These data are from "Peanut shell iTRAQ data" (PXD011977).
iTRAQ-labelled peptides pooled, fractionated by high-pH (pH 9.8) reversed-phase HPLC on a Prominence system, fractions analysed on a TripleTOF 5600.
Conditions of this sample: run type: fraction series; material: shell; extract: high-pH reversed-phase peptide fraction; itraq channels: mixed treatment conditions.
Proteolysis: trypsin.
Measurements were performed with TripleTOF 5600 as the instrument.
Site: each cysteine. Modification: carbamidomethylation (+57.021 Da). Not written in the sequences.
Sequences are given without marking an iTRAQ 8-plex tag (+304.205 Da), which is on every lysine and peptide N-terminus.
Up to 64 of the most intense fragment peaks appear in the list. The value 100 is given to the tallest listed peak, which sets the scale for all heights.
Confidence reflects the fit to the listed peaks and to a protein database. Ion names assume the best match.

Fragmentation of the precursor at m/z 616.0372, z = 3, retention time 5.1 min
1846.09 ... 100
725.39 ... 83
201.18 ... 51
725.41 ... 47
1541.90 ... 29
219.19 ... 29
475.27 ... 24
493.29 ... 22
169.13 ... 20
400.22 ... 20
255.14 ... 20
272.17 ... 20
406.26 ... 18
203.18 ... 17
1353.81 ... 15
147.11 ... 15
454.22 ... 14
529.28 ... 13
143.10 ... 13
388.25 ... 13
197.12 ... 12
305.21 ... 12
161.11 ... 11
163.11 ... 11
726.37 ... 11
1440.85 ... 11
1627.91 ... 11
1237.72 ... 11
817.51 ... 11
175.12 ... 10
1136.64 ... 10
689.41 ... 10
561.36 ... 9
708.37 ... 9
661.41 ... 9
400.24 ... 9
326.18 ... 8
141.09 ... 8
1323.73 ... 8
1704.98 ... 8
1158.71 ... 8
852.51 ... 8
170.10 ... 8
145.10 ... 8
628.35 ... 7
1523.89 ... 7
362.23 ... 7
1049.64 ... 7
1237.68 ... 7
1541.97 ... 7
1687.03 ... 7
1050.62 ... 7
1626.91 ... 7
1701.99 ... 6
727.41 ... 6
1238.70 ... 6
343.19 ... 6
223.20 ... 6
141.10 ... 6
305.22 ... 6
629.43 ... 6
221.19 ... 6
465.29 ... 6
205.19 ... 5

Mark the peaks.
| m/z | ion |
|---|---|
| 175.12 | y(1) |
| 272.17 | y(2) |
| 400.22 | y(3) |
| 529.28 | y(4) |
| 628.35 | y(5) |
| 725.39 | y(6) |
| 1353.81 | y(9) |
| 1440.85 | y(10) |
| 406.26 | b(1) |
| 493.29 | b(2) |
| 689.41 | b(4) |
| 561.36 | b(5)^2+ |
| 255.14 | y(2)-NH3 |
| 708.37 | y(6)-NH3 |
| 475.27 | b(2)-H2O |
| 465.29 | a(2) |
| 1846.09 | precursor |
| 305.21 | tag ion |

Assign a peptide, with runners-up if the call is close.
TSPVKPVEQPR
Confidence in the match: very strong, 99%